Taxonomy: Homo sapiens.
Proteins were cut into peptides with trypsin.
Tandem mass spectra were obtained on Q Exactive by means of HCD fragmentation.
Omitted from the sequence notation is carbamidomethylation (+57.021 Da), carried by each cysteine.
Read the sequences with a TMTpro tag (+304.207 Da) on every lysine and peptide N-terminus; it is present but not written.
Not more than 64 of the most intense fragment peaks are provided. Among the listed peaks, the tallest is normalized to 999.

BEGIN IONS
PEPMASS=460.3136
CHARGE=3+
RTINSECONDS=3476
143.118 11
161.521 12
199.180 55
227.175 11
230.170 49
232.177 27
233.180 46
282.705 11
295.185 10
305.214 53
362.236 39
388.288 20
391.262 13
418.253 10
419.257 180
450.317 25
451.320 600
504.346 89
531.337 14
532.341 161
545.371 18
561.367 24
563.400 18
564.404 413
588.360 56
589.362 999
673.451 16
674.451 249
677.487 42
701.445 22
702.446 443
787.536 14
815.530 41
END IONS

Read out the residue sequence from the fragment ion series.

Neutral mass 1377.919 Da (precursor m/z 460.3136, 3+).

The y ladder begins at 19.018 (water plus a proton) and is read from the C-terminus:
y1 451.320: +432.302 = K(+304.21)
y2 564.404: +113.084 = L/I
y3 677.487: +113.083 = L/I
Gap between the last y ion and the whole peptide (MH+): 701.44 = residues not identified by this step

Reading the b ions from the N-terminus, with a proton (1.007) as the start:
b1 362.236: +361.229 = G with the terminal +304.21
b2 419.257: +57.021 = G
b3 532.341: +113.084 = L/I
b4 589.362: +57.021 = G
b5 702.446: +113.084 = L/I
b6 815.530: +113.084 = L/I
From the last b ion to the whole peptide (MH+ - H2O): 545.39 = a gap, perhaps K(+304.21) + L/I

GGLGLILK, calculated mass 1377.920 Da, is the peptide that was matched. Telling L from I takes more than these masses.

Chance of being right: 99%
Peak identities:
451.320,y1
564.404,y2
282.705,y2++
677.487,y3
362.236,b1
419.257,b2
532.341,b3
589.362,b4
702.446,b5
815.530,b6
391.262,a2
504.346,a3
561.367,a4
674.451,a5
787.536,a6
199.180,int. LI-CO
227.175,int. LI
305.214,intact tag